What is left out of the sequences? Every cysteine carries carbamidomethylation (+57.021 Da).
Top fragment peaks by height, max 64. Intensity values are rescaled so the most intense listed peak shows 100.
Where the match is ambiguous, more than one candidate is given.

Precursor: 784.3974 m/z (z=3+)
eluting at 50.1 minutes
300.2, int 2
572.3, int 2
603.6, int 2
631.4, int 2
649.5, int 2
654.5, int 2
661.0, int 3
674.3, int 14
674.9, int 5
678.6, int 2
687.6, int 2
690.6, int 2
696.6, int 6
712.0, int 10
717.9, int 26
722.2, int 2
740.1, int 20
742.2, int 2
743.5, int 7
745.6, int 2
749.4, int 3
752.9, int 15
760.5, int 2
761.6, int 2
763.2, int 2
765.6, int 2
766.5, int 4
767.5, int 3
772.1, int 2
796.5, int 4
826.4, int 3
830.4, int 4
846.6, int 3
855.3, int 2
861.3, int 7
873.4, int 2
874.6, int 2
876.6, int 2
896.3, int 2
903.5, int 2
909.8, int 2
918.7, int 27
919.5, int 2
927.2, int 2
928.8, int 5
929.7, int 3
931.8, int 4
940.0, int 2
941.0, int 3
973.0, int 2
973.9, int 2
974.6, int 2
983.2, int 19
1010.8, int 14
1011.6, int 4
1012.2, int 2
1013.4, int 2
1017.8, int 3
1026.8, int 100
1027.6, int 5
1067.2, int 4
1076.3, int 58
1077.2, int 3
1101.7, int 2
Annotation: 830.4 = y7 | 603.6 = y10^2+ | 661.0 = y11^2+ | 740.1 = y13^2+ | 796.5 = y14^2+ | 918.7 = y16^2+ | 983.2 = y17^2+ | 1026.8 = y18^2+ | 1076.3 = y19^2+ | 717.9 = y19^3+ | 631.4 = b6 | 712.0 = y19-18^3+ or y19-17^3+
Possible identities: {"SLVSEDELSADYVIPAPFDKR": "99%"}
PTMs: none | Monoisotopic mass: 2350.1693 Da | Matched intensity: 61% | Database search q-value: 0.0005 | Source protein: Bifunctional malic/malolactic enzyme (ytsJ, O34962) | Position in protein: 350-370 | Organism: Bacillus subtilis | Termini: one end was not made by the enzyme

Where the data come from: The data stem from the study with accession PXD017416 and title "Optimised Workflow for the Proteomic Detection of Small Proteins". The sample is from Bacillus subtilis subsp. subtilis str. 168. Experimental condition: strain: 168 trp+; material: cells (intracellular proteins); extract: Arg-C digest; method: LTQ Orbitrap Elite, CID. For these spectra the fragmentation method was CID. MS2 resolution: low (0.5 m/z tolerance).